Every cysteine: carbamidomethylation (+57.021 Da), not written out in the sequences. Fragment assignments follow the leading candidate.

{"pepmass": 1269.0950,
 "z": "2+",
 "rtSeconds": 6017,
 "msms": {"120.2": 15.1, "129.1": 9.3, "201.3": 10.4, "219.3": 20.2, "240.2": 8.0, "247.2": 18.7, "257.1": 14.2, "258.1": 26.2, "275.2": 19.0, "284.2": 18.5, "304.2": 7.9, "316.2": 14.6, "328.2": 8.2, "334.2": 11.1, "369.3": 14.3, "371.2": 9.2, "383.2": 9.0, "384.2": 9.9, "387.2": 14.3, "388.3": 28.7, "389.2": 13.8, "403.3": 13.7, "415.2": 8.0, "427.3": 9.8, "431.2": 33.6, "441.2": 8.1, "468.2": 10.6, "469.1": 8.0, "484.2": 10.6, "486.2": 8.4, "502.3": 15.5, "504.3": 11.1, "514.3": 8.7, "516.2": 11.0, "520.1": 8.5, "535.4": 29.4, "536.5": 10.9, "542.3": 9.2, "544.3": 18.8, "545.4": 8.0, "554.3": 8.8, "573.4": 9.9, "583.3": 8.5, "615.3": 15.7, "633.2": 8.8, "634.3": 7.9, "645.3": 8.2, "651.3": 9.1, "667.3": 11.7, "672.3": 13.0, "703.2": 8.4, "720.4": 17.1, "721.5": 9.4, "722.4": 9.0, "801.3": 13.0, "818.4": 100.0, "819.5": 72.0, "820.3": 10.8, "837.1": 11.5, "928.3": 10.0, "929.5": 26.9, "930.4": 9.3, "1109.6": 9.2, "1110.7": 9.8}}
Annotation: [(275.2, "y2"), (388.3, "y3"), (535.4, "y4"), (721.5, "y5"), (818.4, "y6"), (1109.6, "y8"), (247.2, "b2"), (334.2, "b3"), (651.3, "b6"), (129.1, "y1-H2O"), (371.2, "y3-NH3"), (316.2, "b3-H2O"), (403.3, "b4-H2O"), (504.3, "b5-H2O"), (120.2, "imm. F"), (536.5, "y4+i")]
Suggested sequence: VFSSTEDAESIFDYQPWFIQK
Match confidence: firm
Chemical formula: C119H165N25O37
Precursor error: -1.7 ppm
Explained intensity: 33%
Bond coverage: 9 of 20
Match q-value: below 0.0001
Stretches of unproven order: V1-F2, S4-E6, D7-D13, Y14-Q15, Q20-K21

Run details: Experimental condition: organism: Salmonella enterica serovar Typhimurium; material: cells; medium: M9CA medium with glucose. The proteins were cleaved with trypsin. These spectra were measured on Orbitrap Fusion Lumos. Expect fragment mass errors of up to 0.5 m/z.